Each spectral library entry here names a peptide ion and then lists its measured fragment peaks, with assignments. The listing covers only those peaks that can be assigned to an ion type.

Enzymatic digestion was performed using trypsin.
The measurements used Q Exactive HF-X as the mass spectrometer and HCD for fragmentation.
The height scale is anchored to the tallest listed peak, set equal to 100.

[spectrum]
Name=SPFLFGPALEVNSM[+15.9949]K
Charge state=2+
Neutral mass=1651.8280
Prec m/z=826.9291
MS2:
120.083 56 immonium F
129.104 5 y1-H2O+
147.115 4 y1+
157.099 18 a2+
157.135 7 internal AL-CO
185.094 29 b2+
185.130 4 internal AL
214.120 2 internal VN
217.136 10 internal PF-CO
233.168 11 internal FL-CO
245.132 18 internal PF
261.163 10 internal FL
294.152 3 y2+
314.154 17 b3-H2O+
317.185 2 y3-CH4SO+
332.164 100 b3+
358.217 15 internal PFL
381.188 6 y3+
411.229 2 internal PALE
417.255 24 a4+
427.240 9 b4-H2O+
431.230 5 y4-CH4SO+
445.250 49 b4+
495.229 15 y4+
502.763 5 y9++
505.289 4 internal PFLF
530.303 4 y5-CH4SO+
531.276 3 y10++
564.325 13 a5+
574.310 8 b5-H2O+
592.320 15 b5+
594.299 11 y5+
621.348 3 a6+
631.331 8 b6-H2O+
649.343 9 b6+
659.343 4 y6-CH4SO+
723.344 9 y6+
772.424 3 y7-CH4SO+
783.410 3 y14++
794.931 3 parent-CH4SO++
817.929 2 parent-H2O++
836.428 7 y7+
907.459 2 y8+
940.521 20 y9-CH4SO+
997.543 39 y10-CH4SO+
1004.520 36 y9+
1043.526 3 y10-H2O+
1044.512 3 y10-NH3+
1061.543 60 y10+
1144.614 30 y11-CH4SO+
1208.612 44 y11+
1257.702 7 y12-CH4SO+
1321.702 10 y12+
1404.769 4 y13-CH4SO+
Est. probability: 0.99